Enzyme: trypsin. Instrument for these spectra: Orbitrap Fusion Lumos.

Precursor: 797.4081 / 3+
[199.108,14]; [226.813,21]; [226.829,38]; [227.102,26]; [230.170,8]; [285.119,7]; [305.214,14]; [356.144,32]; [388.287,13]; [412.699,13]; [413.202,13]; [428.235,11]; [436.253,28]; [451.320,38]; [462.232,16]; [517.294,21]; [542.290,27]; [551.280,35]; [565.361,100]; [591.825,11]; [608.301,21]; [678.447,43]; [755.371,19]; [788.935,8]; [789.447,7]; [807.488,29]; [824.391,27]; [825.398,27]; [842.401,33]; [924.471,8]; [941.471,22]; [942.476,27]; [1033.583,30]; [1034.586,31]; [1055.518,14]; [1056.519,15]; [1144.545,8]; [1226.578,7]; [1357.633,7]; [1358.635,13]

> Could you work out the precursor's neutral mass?
By the relation M = (m/z − 1.00728) × 3, M is 2389.202 Da.

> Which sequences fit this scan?
(+304.21)-MN(+0.98)GFSVNSTNPEEINK(+304.21)
Match confidence: high, 99%

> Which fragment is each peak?
451.320: y1, 565.361: y2, 678.447: y3, 807.488: y4, 1033.583: y6, 517.294: y6²⁺, 436.253: b1, 551.280: b2, 608.301: b3, 755.371: b4, 842.401: b5, 941.471: b6, 1055.518: b7, 1357.633: b10, 824.391: b5-H2O, 199.108: PE-CO internal, 227.102: PE internal, 356.144: PEE internal, 305.214: intact tag, 825.398: b5-H2O M+1, 1034.586: y6 M+1, 1056.519: b7 M+1

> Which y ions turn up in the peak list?
y1, y2, y3, y4 and y6.

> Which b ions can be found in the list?
b1, b2, b3, b4, b5, b6, b7 and b10.